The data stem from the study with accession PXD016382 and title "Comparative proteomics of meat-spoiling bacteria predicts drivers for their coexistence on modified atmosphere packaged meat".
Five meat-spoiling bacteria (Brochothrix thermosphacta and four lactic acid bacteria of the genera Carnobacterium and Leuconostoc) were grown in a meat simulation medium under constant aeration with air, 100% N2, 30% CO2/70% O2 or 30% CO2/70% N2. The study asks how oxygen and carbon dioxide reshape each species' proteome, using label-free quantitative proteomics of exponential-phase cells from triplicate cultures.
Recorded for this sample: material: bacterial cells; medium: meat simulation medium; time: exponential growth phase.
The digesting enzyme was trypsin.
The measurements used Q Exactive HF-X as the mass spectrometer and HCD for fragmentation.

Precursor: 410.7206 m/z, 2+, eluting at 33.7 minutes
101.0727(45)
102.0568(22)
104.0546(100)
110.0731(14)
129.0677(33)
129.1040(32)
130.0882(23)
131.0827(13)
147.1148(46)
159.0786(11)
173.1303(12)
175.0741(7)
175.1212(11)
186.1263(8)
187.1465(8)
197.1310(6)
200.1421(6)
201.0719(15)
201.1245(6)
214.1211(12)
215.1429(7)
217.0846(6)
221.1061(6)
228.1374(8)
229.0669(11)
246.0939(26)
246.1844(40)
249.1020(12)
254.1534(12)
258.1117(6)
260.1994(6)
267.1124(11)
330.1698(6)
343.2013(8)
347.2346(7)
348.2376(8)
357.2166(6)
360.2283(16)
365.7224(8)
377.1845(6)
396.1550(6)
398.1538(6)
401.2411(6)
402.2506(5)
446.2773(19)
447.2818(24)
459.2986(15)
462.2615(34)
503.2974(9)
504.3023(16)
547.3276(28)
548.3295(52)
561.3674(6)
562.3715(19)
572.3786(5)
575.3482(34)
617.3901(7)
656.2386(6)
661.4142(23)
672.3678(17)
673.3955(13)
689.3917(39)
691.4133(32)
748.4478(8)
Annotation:
y(1): 147.1148
y(2): 246.1844
y(4): 462.2615
y(5): 575.3482
y(6): 689.3917
b(2): 246.0939
y(1)-H2O: 129.1040
y(1)-NH3: 130.0882
y(3)-H2O: 357.2166
y(6)-NH3: 672.3678
b(2)-NH3: 229.0669
int ISE: 330.1698
Imm-E: 102.0568
Imm-M: 104.0546
Best candidate: MNISEVK
Est. probability: 0.75
Not ruled out: MNVETVK (0.20)
Observed mass: 819.427 Da
Further peaks fit a co-eluting peptide: MEHEELVNVK, charge 3, m/z 409.88; its peaks: y(3) 360.2283, b(3) 398.1538, y(4) 459.2986, b(5) 656.2386